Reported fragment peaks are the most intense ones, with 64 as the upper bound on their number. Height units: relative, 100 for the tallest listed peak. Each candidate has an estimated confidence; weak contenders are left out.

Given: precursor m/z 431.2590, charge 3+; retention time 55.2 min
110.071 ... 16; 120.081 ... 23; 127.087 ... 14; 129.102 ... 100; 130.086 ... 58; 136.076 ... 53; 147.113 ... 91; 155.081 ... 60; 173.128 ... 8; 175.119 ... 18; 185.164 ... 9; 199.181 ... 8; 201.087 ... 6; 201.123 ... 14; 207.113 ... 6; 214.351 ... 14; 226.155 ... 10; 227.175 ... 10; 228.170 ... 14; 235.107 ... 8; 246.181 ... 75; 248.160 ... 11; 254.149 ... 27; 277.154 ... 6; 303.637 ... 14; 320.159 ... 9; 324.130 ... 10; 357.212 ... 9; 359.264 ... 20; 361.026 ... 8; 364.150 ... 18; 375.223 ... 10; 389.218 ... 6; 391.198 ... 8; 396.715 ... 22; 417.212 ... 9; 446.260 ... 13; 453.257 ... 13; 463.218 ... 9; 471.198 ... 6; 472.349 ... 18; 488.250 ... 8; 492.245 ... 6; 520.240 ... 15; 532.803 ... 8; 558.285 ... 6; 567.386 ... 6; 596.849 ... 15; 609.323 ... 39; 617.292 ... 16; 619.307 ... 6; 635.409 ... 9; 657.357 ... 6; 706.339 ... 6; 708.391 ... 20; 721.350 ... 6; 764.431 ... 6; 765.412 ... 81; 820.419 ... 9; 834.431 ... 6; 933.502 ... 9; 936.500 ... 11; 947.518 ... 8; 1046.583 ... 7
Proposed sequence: VKKGDEYLLVK 99%
PTMs: none
Monoisotopic mass: 1290.7547 Da
Intensity explained: 43%
Bonds covered: 8 of 10
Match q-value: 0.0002
Observed mass: 1290.755 Da
Fragment matches:
- y1-H2O, 129.10
- y1-NH3, 130.09
- immonium Y, 136.08
- y1, 147.11
- b2, 228.17
- y2, 246.18
- y3, 359.26
- y4, 472.35
- y9++, 532.80
- y10++, 596.85
- y5, 635.41
- b6, 657.36
- b7, 820.42
- b8, 933.50
- y8, 936.50
- b9, 1046.58

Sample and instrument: Conditions of this sample: organism: microbial mat metagenome (Epsilon- and Gammaproteobacteria); material: filamentous microbial biofilm; setting: shallow-water marine gas vent, about 3 m depth; extract: total protein, Laemmli buffer and urea, in-gel trypsin digest; method: label-free nanoLC-MS/MS, C18, Q Exactive HF, data-dependent acquisition. Proteins were subjected to digestion with trypsin.